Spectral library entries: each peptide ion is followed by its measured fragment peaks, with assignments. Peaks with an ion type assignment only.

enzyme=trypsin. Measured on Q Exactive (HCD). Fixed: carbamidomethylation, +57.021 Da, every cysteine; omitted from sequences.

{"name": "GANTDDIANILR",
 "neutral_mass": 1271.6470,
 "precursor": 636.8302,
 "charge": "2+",
 "masses": [88.0396, 101.0711, 129.0657, 158.0920, 175.1185, 186.0869, 188.1025, 198.0869, 201.1229, 216.0974, 229.1179, 243.1080, 271.1753, 288.2020, 326.1453, 344.1572, 401.2860, 515.3287, 563.7952, 564.2914, 586.3656, 699.4491, 814.4755, 929.5024, 1030.5497, 1127.5703],
 "heights": [8, 46, 42, 10, 66, 14, 19, 18, 47, 34, 9, 18, 8, 27, 9, 9, 14, 32, 8, 9, 100, 54, 59, 61, 35, 8],
 "ion": ["Imm-D", "a(2)", "b(2)", "y(1)-NH3", "y(1)", "internal-AN", "internal-NT-CO", "internal-NT-H2O", "internal-DI-CO", "internal-NT", "internal-DI", "b(3)", "y(2)-NH3", "y(2)", "b(4)-H2O", "b(4)", "y(3)", "y(4)", "y(10)-H2O++", "y(10)-NH3++", "y(5)", "y(6)", "y(7)", "y(8)", "y(9)", "y(10)-NH3"]}
Match confidence: 0.99

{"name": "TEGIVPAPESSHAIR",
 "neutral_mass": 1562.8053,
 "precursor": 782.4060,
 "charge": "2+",
 "masses": [110.0713, 141.1020, 143.1176, 169.0968, 171.1124, 175.1186, 187.0711, 197.1278, 203.1022, 231.0970, 270.1078, 270.1803, 288.1184, 300.1548, 373.2072, 383.1915, 399.2232, 401.2020, 448.7320, 472.2763, 482.2596, 484.2502, 500.2704, 532.7767, 582.3104, 670.3616, 799.4031, 896.4563, 967.4932, 1046.5367, 1047.5238, 1064.5463, 1163.6136, 1333.7211],
 "heights": [2, 5, 5, 9, 4, 4, 2, 1, 5, 17, 3, 2, 37, 5, 26, 4, 2, 19, 17, 5, 5, 2, 4, 8, 4, 6, 1, 16, 5, 2, 4, 100, 12, 2],
 "ion": ["Imm-H", "internal-PA-CO", "internal-GI-CO", "internal-PA", "internal-GI", "y(1)", "internal-EG", "internal-VP", "a(2)", "b(2)", "b(3)-H2O", "internal-GIV", "b(3)", "internal-EGI", "a(4)", "b(4)-H2O", "internal-EGIV", "b(4)", "y(8)++", "a(5)", "b(5)-H2O", "y(9)++", "b(5)", "y(10)++", "y(11)++", "y(6)", "y(7)", "y(8)", "y(9)", "y(10)-H2O", "y(10)-NH3", "y(10)", "y(11)", "y(13)"]}
Match confidence: 0.99

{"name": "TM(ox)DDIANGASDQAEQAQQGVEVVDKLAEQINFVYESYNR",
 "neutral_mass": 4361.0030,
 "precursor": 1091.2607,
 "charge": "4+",
 "masses": [311.1348, 328.1620, 329.1456, 331.1247, 361.1863, 364.1175, 452.2258, 461.1338, 479.1444, 539.2569, 564.2327, 574.2180, 592.2292, 645.2555, 663.2657, 668.2990, 760.2795, 777.3073, 831.3627, 834.3266, 887.3541, 888.3398, 889.3432, 905.3665, 930.4318, 1077.5006, 1158.5844, 1159.0811, 1174.5195, 1191.5436, 1236.6218, 1291.6559, 1292.1417, 1300.6630, 1304.6263, 1356.1760, 1364.6888, 1400.2000, 1432.6823, 1435.5577, 1436.5591, 1464.2318, 1561.7278, 1632.7668, 1745.8589, 1988.9720],
 "heights": [15, 13, 17, 12, 7, 9, 14, 9, 44, 47, 18, 18, 30, 19, 20, 35, 9, 15, 100, 7, 8, 9, 9, 18, 56, 36, 10, 19, 8, 96, 34, 15, 18, 12, 28, 16, 11, 20, 22, 8, 9, 8, 20, 31, 16, 9],
 "ion": ["internal-QAE-H2O", "internal-QAQ", "internal-QAE", "internal-SDQ", "internal-NFV", "b(3)", "y(3)", "b(4)-H2O", "b(4)", "y(4)", "a(5)", "b(5)-H2O", "b(5)", "b(6)-H2O", "b(6)", "y(5)", "b(7)-NH3", "b(7)", "y(6)", "b(8)", "b(9)-H2O", "b(9)-NH3", "b(9)-NH3 iso1", "b(9)", "y(7)", "y(8)", "y(19)++", "y(19)++ iso1", "y(9)-NH3", "y(9)", "y(21)++", "y(22)-H2O++", "y(22)-NH3++", "y(22)++", "y(10)", "y(23)-NH3++", "y(23)++", "y(24)++", "y(11)", "b(14)", "b(14) iso1", "y(25)++", "y(12)", "y(13)", "y(14)", "y(16)"]}
Match confidence: 0.99

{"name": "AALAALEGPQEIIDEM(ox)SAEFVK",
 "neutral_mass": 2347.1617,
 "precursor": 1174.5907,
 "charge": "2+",
 "masses": [246.1810, 256.1651, 283.1398, 299.2069, 327.2021, 355.1608, 370.2438, 385.2072, 393.2492, 398.2391, 412.1825, 468.2444, 483.3285, 511.3238, 522.2906, 640.3643, 680.3607, 892.4369, 956.4412, 1007.4653, 1071.4608, 1120.5548, 1184.5472, 1297.6343, 1587.7826, 1588.7933, 1644.8130, 1651.7848, 1652.7900, 1708.8096, 1709.8099, 1773.8502, 1774.8512, 1837.8586, 1838.8466],
 "heights": [13, 100, 19, 23, 92, 25, 42, 17, 23, 100, 16, 17, 18, 25, 14, 11, 15, 13, 22, 19, 25, 21, 29, 19, 21, 33, 41, 23, 38, 33, 64, 14, 18, 14, 25],
 "ion": ["y(2)", "b(3)", "internal-GPQ", "a(4)", "b(4)", "internal-PQE", "a(5)", "internal-AALE", "y(3)", "b(5)", "internal-EGPQ", "internal-PQEI", "a(6)", "b(6)", "y(4)", "b(7)", "y(6)", "y(8)-CH4SO", "y(8)", "y(9)-CH4SO", "y(9)", "y(10)-CH4SO", "y(10)", "y(11)", "y(14)-CH4SO", "y(14)-CH4SO iso1", "y(15)-CH4SO", "y(14)", "y(14) iso1", "y(15)", "y(15) iso1", "y(16)-CH4SO", "y(16)-CH4SO iso1", "y(16)", "y(16) iso1"]}
Match confidence: 0.99